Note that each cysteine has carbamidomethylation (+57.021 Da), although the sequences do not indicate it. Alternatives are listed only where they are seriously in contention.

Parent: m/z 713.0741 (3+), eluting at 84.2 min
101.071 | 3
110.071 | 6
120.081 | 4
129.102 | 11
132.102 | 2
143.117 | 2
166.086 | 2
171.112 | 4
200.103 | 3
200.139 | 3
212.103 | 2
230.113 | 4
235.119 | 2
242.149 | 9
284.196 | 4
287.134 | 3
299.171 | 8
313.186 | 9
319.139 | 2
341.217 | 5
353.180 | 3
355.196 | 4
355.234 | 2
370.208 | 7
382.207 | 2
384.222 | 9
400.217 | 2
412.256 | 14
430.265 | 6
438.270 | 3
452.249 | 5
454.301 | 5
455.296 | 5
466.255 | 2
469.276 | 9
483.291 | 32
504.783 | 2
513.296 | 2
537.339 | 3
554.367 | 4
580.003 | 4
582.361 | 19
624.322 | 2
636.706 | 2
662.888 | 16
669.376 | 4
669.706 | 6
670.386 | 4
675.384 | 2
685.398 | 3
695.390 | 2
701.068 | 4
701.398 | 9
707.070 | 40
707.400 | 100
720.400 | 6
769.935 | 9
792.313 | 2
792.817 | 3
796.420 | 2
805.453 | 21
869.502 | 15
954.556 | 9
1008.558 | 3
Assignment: QTGIKAVDSLVPIGRGQREL 0.90
Mods: none
Precursor mass error: -0.5 ppm
Explained intensity: 52%
Source protein: ATP synthase F(1) complex subunit alpha, mitochondrial (ATP5F1A, P25705)
Position in protein: 190-209
Observed mass: 2136.200 Da
Peptide ends: one end was not made by the enzyme
Stretches of unproven order: S9-V11, P12-E19
Fragment matches: 101.07 is a1, 132.10 is y1, 143.12 is int(GI-CO), 171.11 is int(GI), 200.14 is int(KA), 212.10 is b2-H2O, 230.11 is b2, 287.13 is b3, 382.21 is b4-H2O, 400.22 is b4, 504.78 is y9-NH3++, 513.30 is y9++, 636.71 is y18+++, 662.89 is y12++, 670.39 is y19+++, 707.07 is p-H2O+++, 707.40 is p-NH3+++, 720.40 is y13++, 769.94 is y14++, 796.42 is b8-NH3, 805.45 is y15++, 869.50 is y16++, 954.56 is y18++, 1008.56 is y9-NH3

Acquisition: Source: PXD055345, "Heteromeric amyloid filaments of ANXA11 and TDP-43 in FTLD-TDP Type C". The specimen is from Homo sapiens. Recorded for this sample: material: prefrontal cortex, sarkosyl-insoluble filament extract; clinical group: FTLD-TDP type C; extract: sarkosyl-insoluble, chymotrypsin digest; fraction: 4. Proteolysis: chymotrypsin. Note that the data were acquired on Q Exactive Plus with HCD fragmentation.